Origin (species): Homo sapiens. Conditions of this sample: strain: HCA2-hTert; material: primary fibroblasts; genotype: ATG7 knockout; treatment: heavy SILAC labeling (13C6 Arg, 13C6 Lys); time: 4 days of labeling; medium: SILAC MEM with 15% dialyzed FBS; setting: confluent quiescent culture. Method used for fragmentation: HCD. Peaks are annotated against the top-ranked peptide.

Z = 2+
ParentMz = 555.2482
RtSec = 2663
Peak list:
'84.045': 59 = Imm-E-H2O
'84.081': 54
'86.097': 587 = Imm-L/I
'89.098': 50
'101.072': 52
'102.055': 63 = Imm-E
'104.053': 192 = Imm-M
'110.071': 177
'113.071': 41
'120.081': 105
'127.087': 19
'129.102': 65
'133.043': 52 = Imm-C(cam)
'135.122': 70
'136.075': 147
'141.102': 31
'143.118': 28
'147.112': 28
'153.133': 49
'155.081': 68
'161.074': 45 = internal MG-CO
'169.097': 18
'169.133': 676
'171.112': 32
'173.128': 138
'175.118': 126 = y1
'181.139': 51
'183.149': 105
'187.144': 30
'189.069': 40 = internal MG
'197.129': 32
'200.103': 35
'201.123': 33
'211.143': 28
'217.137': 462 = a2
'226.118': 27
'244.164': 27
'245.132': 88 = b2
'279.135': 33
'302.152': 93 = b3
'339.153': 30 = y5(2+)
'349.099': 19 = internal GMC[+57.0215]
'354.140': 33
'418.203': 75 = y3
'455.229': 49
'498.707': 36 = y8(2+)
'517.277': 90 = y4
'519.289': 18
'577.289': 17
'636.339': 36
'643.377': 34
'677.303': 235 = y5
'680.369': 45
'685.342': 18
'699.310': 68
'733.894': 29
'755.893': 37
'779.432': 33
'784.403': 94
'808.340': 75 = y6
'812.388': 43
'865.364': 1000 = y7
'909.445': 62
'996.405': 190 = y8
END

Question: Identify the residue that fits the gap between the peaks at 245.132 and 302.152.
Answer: The match is glycine (G): gap 57.020, residue mass 57.021.

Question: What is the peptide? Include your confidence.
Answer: {"LMGMC[+57.0215]VNER": "99%"}

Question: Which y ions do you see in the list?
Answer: y1, y3, y4, y5, y6, y7 and y8.